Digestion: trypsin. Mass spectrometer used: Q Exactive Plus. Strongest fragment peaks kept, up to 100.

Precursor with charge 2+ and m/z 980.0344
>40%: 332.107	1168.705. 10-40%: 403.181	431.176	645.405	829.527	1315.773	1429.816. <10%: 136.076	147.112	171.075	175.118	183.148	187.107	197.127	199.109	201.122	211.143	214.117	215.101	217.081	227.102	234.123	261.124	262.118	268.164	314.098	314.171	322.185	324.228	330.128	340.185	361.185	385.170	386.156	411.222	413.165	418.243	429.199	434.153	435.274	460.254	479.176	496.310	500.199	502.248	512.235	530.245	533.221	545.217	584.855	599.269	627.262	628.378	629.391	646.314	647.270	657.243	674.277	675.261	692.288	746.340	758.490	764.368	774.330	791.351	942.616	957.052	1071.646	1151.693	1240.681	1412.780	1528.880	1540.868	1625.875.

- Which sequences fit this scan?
  TDDVVNFPEIAIPLLFR
Confidence in the match: very strong

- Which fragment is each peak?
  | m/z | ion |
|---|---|
| 175.118 | y1 |
| 322.185 | y2 |
| 435.274 | y3 |
| 645.405 | y5 |
| 758.490 | y6 |
| 829.527 | y7 |
| 942.616 | y8 |
| 1071.646 | y9 |
| 1168.705 | y10 |
| 584.855 | y10(2+) |
| 1315.773 | y11 |
| 1429.816 | y12 |
| 1528.880 | y13 |
| 217.081 | b2 |
| 332.107 | b3 |
| 431.176 | b4 |
| 530.245 | b5 |
| 791.351 | b7 |
| 418.243 | y3-17 |
| 628.378 | y5-17 |
| 1412.780 | y12-17 |
| 314.098 | b3-18 |
| 413.165 | b4-18 |
| 512.235 | b5-18 |
| 627.262 | b6-17 |
| 774.330 | b7-17 |
| 403.181 | a4 |
| 502.248 | a5 |
| 183.148 | IP-28 internal |
| 187.107 | DV-28 internal |
| 199.109 | PE-28 internal |
| 211.143 | IP internal |
| 214.117 | VN internal |
| 215.101 | DV internal |
| 227.102 | PE internal |
| 234.123 | NF-28 internal |
| 262.118 | NF internal |
| 314.171 | DVV internal |
| 324.228 | IPL internal |
| 330.128 | DDV internal |
| 340.185 | PEI internal |
| 361.185 | VNF internal |
| 411.222 | PEIA internal |
| 429.199 | DDVV internal |
| 460.254 | VVNF internal |

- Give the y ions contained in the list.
  y1, y2, y3, y5, y6, y7, y8, y9, y10, y11, y12 and y13.